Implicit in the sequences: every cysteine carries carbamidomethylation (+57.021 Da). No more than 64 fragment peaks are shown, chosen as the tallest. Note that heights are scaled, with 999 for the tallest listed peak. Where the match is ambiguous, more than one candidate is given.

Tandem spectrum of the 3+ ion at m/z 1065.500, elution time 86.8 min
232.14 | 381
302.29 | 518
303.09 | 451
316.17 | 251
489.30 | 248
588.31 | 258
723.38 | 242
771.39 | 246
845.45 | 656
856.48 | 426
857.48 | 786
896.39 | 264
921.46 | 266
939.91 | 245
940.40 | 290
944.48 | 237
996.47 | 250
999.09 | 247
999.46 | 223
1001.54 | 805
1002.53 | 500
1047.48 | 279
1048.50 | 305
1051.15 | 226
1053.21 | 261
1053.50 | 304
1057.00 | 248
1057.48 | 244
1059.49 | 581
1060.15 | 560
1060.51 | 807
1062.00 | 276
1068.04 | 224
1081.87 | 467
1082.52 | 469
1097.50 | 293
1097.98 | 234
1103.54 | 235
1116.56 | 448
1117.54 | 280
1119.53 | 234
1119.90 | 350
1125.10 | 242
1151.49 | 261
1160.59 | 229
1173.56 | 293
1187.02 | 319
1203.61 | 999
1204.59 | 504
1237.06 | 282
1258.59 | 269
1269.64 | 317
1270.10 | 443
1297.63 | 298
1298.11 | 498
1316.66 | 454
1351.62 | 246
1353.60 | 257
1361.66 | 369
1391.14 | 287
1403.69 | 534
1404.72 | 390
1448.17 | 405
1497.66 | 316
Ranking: {"DALNGEGPTFTIDVSDHSLSDGVGSLNLEGR + a sodium ion in place of a proton (+21.982 Da) (site open)": "weak"}
Precursor neutral mass: 3193.478 Da
Labelled peaks:
232.14 → y_2
588.31 → y_5
771.39 → y_7-17
845.45 → y_8
896.39 → b_17^2
921.46 → y_18^2
939.91 → b_18^2
996.47 → b_19^2
1001.54 → y_10
1059.49 → precursor-18^3
1097.50 → b_21^2
1116.56 → y_11
1203.61 → y_12
1298.11 → y_25^2
1316.66 → y_13
1353.60 → b_13
1391.14 → y_27^2
1403.69 → y_14
1448.17 → y_28^2

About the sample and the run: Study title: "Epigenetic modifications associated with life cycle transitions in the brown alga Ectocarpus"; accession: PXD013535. organism=Ectocarpus siliculosus. Conditions of this sample: strain: Ec32; material: histones from isolated nuclei; extract: acid-extracted histones, SDS-PAGE gel band, protease digest. The proteins had been digested by trypsin. MS instrument: Q Exactive HF-X | fragmentation: HCD.